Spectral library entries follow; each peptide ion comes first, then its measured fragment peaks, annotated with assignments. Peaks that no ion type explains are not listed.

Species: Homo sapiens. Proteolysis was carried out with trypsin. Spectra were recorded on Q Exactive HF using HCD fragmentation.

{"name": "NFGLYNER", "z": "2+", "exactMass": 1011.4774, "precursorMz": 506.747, "MZ": [120.081,136.076,158.092,175.119,205.097,234.124,244.093,245.092,262.118,278.113,302.114,304.162,319.140,401.178,418.203,581.268,694.351,734.349,751.373,898.441], "I": [92,23,4,25,4,63,3,7,21,4,3,3,12,3,11,38,20,5,100,5], "ion": ["Imm-F","Imm-Y","y1-NH3","y1","int(FG)","a2","int(NE)","b2-NH3","b2","int(YN)","b3-NH3","y2","b3","y3-NH3","y3","y4","y5","y6-NH3","y6","y7"]}
ID confidence: 99%

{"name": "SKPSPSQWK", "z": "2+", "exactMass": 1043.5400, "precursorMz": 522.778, "MZ": [129.102,130.086,147.113,198.124,199.108,216.134,240.134,313.150,323.172,333.192,415.213,461.252,497.235,548.283,645.336,683.313,732.367,811.413,829.420], "I": [100,9,12,6,3,15,2,4,3,3,13,2,4,2,26,4,9,4,48], "ion": ["y1-H2O","y1-NH3","y1","b2-H2O","b2-NH3","b2","b5-H2O^2","int(PSQ)","y5^2","y2","y7^2","y3","int(PSPSQ)","y4","y5","int(PSPSQW)","y6","y7-H2O","y7"]}
ID confidence: 99%

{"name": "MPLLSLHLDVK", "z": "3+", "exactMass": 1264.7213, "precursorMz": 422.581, "MZ": [129.102,130.086,147.113,201.106,228.171,246.181,314.207,324.228,338.182,342.185,361.209,366.177,378.901,411.260,451.268,462.778,465.245,479.261,519.321,524.345,611.352,661.404,724.435,811.467,924.551,1037.635], "I": [81,43,78,13,10,100,6,9,10,6,8,29,21,8,13,15,9,9,8,5,24,6,10,45,39,11], "ion": ["y1-H2O","y1-NH3","y1","a2","y2-H2O","y2","int(LLS)","int(PLL)","int(SLH)","b3","y3","int(HLD)","y10^3","int(PLLS)","int(LSLH)","y8^2","int(HLDV)","int(LHLD)","y9^2","int(PLLSL)","y5","int(PLLSLH)","y6","y7","y8","y9"]}
ID confidence: 99%